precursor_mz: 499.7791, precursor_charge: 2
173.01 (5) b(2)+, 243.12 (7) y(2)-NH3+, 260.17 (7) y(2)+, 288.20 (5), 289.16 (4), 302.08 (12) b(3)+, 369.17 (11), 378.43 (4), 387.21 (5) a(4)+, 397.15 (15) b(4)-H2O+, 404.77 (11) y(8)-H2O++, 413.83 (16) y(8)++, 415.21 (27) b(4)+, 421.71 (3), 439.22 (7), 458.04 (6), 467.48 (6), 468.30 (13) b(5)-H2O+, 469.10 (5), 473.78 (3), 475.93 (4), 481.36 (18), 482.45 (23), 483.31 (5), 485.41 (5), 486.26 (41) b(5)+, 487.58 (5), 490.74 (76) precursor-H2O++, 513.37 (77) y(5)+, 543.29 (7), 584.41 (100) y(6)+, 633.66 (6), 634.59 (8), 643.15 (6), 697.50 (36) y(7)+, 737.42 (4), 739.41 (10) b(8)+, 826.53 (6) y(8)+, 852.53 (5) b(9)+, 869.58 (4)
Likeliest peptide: GDELAPGVLK
How sure: high
Mods: none
Precursor mass error: -0.8 ppm
Matched intensity: 76%
Bonds covered: 6 of 9
Observed mass: 997.544 Da

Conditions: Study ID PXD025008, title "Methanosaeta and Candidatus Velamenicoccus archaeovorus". The proteins were cleaved with trypsin. MS instrument: LTQ Orbitrap Velos | fragmentation: CID. Fragment tolerance: 0.5 m/z.